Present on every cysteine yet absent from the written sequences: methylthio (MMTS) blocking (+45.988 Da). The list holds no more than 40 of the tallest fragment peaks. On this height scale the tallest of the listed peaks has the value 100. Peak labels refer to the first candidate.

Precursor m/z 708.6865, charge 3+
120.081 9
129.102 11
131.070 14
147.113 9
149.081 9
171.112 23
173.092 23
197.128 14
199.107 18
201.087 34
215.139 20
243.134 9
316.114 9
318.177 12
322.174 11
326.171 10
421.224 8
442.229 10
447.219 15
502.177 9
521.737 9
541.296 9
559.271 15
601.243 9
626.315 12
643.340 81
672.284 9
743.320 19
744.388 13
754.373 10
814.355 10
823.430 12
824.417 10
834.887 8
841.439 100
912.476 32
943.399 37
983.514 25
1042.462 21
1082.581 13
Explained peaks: y1-18 = 129.102, y1 = 147.113, int. AV = 171.112, a2 = 173.092, int. PV = 197.128, int. PT = 199.107, b2 = 201.087, b3 = 316.114, y3 = 318.177, y6^2 = 322.174, int. PVE = 326.171, y8^2 = 421.224, y4 = 447.219, b5 = 502.177, b6 = 601.243, y6-17 = 626.315, y6 = 643.340, b7 = 672.284, b8 = 743.320, y7 = 744.388, b9 = 814.355, y8-18 = 823.430, y8-17 = 824.417, y8 = 841.439, y9 = 912.476, b10 = 943.399, y10 = 983.514, b11 = 1042.462, y11 = 1082.581
Potential peptides:
* AEDN[+0.9840]AVAAAEVVAAPTPVENGK (95%)
Modifications: deamidation on N4 | Elemental formula: C90H146N24O35 | Monoisotopic mass: 2123.0382 Da | Explained intensity: 83% | Protein match: Nucleolar protein 56 (AXG93_2415s1090, A0A176VUP9) | Position in protein: 534-555 | Measured neutral mass: 2123.038 Da

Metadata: The origin of the sample is Marchantia polymorpha. Cleaved with trypsin. Run on Orbitrap Exploris 480, fragmented with HCD.